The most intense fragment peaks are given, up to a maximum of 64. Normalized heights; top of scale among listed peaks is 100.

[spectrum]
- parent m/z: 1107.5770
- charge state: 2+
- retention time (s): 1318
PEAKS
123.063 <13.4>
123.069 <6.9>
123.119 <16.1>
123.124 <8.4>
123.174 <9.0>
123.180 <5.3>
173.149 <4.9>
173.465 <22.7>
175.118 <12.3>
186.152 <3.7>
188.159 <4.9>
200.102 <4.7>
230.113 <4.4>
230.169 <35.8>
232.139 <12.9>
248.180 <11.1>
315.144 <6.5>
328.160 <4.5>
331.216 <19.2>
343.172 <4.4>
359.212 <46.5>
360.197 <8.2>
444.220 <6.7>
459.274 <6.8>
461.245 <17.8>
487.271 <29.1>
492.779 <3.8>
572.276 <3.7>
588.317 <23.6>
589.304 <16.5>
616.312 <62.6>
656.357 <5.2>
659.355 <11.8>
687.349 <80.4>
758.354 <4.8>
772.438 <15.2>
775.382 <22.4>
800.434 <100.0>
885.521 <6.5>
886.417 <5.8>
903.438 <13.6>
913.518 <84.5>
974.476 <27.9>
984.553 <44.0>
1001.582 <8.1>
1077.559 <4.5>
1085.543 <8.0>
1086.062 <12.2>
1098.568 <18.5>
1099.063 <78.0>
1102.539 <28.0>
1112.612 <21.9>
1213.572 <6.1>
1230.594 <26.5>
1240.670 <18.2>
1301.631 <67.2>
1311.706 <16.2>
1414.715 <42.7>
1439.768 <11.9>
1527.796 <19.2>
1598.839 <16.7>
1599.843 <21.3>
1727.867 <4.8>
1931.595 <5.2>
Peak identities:
175.12	y1
200.10	int(AQ)
230.11	int(QT)
230.17	whole tag
232.14	y2
315.14	int(QW)
328.16	int(AQQ)
331.22	a1
343.17	y3-NH3
359.21	b1
360.20	y3
444.22	y4-NH3
459.27	a2
461.25	y4
487.27	b2
572.28	y5-NH3
588.32	a3
589.30	y5
616.31	b3
659.36	a4
687.35	b4
758.35	y6-NH3
772.44	a5
775.38	y6
800.43	b5
885.52	a6
886.42	y7-NH3
903.44	y7
913.52	b6
974.48	y8
984.55	b7
1098.57	precursor-H2O(2+)
1099.06	precursor-NH3(2+)
1102.54	y9
1112.61	b8
1213.57	y10-NH3
1230.59	y10
1240.67	b9
1301.63	y11
1311.71	b10
1414.72	y12
1439.77	b11
1527.80	y13
1598.84	y14
1599.84	y14 M+1
1727.87	y15
Likeliest peptide: [+229.1629]-EQEALLAQQAQWQTQGR
Posterior probability: 0.99
Also possible: none
Modifications: a TMT 6/10/11-plex tag on the N-terminus; Chemical formula: C92[13C]4H153N28[15N]O31; Monoisotopic mass: 2213.1392 Da; Precursor error: +0.1 ppm; Matched intensity: 88%; Bonds covered: 16 of 16; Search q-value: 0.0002; Taxon: Chaetomium thermophilum; Precursor neutral mass: 2213.139 Da; Order taken from the database: none

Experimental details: The sample was taken from Thermochaetoides thermophila. Sample details: strain: CGMCC 3.17990; material: mycelium; medium: CCM medium; time: 3 days growth; temperature: 30, 50 and 55 °C mixed in one TMT set; fraction: 14. Digestion enzyme: trypsin. Spectra were recorded on Q Exactive Plus using HCD fragmentation.